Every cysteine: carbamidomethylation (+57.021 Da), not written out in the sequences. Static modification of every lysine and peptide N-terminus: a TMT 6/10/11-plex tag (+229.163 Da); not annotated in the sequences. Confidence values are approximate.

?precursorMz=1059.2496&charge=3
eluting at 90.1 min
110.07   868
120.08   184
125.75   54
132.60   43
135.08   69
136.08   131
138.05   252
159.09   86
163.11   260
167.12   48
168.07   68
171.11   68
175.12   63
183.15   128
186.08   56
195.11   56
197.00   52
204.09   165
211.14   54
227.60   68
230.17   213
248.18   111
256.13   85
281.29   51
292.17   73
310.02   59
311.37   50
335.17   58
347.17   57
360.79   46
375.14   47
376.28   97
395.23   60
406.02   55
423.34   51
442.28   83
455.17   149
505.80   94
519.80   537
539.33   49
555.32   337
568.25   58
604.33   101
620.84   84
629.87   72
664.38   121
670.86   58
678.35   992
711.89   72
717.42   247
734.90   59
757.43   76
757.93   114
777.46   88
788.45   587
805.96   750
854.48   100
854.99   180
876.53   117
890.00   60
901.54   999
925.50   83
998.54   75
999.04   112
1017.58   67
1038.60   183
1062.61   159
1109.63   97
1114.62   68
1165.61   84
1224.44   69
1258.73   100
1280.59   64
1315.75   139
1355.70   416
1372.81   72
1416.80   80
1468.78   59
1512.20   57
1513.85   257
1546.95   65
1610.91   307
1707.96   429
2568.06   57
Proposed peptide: LCTLALHAMDIPPPTGPVWVLGATFIR
Estimated probability: 99%
PTMs: only the fixed ones; Theoretical neutral mass: 3174.7289 Da; Backbone bonds with an ion: 19 of 26; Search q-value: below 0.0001; Protein's organism: Mus musculus
Matched peaks: H immonium at 110.07 | F immonium at 120.08 | W immonium at 159.09 | PP-CO internal at 167.12 | LG internal at 171.11 | y1 at 175.12 | IP-CO internal at 183.15 | PP internal at 195.11 | IP internal at 211.14 | intact tag at 230.17 | PTG internal at 256.13 | HAMD internal at 455.17 | b7²⁺ at 519.80 | b8²⁺ at 555.32 | b3 at 604.33 | b9²⁺ at 620.84 | y11²⁺ at 629.87 | y6 at 664.38 | b10²⁺ at 678.35 | b4 at 717.42 | b11²⁺ at 734.90 | y14²⁺ at 757.43 | y14²⁺ iso1 at 757.93 | y7 at 777.46 | b5 at 788.45 | y15²⁺ at 805.96 | y16²⁺ at 854.48 | y16²⁺ iso1 at 854.99 | y8 at 876.53 | b6 at 901.54 | b17-H2O²⁺ at 999.04 | b7 at 1038.60 | y9 at 1062.61 | b8 at 1109.63 | y11 at 1258.73 | y12 at 1315.75 | b10 at 1355.70 | y13 at 1416.80 | b11 at 1468.78 | y14 at 1513.85 | y15 at 1610.91 | y16 at 1707.96

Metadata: Source species: Mus musculus. The peptides result from digestion with trypsin. For these measurements the instrument was Orbitrap Exploris 240 and fragmentation was done by HCD.